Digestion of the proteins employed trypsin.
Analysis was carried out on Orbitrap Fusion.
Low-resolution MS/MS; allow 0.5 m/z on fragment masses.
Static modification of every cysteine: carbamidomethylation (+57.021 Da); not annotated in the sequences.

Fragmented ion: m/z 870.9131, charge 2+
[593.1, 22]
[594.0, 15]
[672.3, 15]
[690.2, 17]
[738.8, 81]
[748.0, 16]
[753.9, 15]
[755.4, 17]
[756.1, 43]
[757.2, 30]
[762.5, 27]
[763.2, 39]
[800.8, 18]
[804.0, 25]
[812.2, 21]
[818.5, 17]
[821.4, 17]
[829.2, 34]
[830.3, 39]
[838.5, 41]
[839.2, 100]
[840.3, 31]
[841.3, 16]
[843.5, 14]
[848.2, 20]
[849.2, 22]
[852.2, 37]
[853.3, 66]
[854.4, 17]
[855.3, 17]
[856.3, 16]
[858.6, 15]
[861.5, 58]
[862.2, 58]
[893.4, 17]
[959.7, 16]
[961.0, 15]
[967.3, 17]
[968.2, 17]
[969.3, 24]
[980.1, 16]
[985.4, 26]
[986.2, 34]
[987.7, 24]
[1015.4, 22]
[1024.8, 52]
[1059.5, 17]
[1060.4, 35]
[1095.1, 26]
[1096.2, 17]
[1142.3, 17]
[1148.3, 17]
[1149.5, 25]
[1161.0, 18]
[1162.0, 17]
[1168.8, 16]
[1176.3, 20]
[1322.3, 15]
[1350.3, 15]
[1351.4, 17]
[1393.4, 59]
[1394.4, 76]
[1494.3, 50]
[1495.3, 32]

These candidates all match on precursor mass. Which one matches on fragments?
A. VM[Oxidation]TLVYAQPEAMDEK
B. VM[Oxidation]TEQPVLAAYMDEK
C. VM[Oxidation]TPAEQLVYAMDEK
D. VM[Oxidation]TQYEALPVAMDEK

Best fit: C
The b and y ion matches total 7 for A, 7 for B, 12 for C and 8 for D.

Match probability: 0.99
Matched peaks:
m/z 593.1: y5
m/z 748.0: y13++
m/z 756.1: y6
m/z 821.4: y14++
m/z 861.5: p-H2O++
m/z 967.3: b9-H2O
m/z 985.4: b9
m/z 1148.3: b10
m/z 1393.4: y12
m/z 1494.3: y13
m/z 1495.3: y13 iso1